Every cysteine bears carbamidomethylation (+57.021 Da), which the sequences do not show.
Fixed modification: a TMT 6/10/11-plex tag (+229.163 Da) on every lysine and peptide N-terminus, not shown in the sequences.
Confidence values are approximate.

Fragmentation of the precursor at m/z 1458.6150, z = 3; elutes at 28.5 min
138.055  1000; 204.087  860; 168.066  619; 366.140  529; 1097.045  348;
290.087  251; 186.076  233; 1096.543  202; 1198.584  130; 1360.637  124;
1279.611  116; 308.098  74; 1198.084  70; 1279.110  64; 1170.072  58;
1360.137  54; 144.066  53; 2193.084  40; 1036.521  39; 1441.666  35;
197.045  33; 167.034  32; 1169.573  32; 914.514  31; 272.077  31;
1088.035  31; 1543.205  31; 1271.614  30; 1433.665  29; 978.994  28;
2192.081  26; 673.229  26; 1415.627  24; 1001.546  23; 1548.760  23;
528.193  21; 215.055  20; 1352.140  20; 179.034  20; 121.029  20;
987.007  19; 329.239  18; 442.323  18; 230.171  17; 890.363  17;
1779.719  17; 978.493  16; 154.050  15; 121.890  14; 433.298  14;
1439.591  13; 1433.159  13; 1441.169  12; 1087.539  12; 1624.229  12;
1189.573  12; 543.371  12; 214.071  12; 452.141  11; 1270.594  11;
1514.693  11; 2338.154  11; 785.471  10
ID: VLTNQESPYQN[+2398.8151]HTGR isolated at M+2
Chance of being right: 90%
Elemental formula: C171[13C]4H280N31[15N]O96
Backbone bonds with an ion: 6 of 14
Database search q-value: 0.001
Protein match: Complement C1q subcomponent subunit A (C1qa, P98086)
Precursor neutral mass: 4372.823 Da (M+2 peak)
Residues the ladder does not order: N4-Q5, P8-R15
Ion assignments:
m/z 138.055: HexNAc fragment oxonium
m/z 144.066: HexNAc fragment oxonium
m/z 168.066: HexNAc-2H2O oxonium
m/z 186.076: HexNAc-H2O oxonium
m/z 204.087: HexNAc oxonium
m/z 230.171: whole tag
m/z 290.087: NeuGc-H2O oxonium
m/z 308.098: NeuGc oxonium
m/z 329.239: b1+
m/z 366.140: HexHexNAc oxonium
m/z 442.323: b2+
m/z 528.193: Hex2HexNAc oxonium
m/z 543.371: b3+
m/z 785.471: b5+
m/z 914.514: b6+
m/z 987.007: Y0++
m/z 1001.546: b7+
m/z 1352.140: Y4++
m/z 1433.159: Y5++
m/z 1433.665: Y5++ M+1

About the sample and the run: Organism: Mus musculus. Recorded for this sample: strain: NOD; fraction: HiRIEF fraction 02. The proteins were cleaved with trypsin. Run on Q Exactive HF, fragmented with HCD.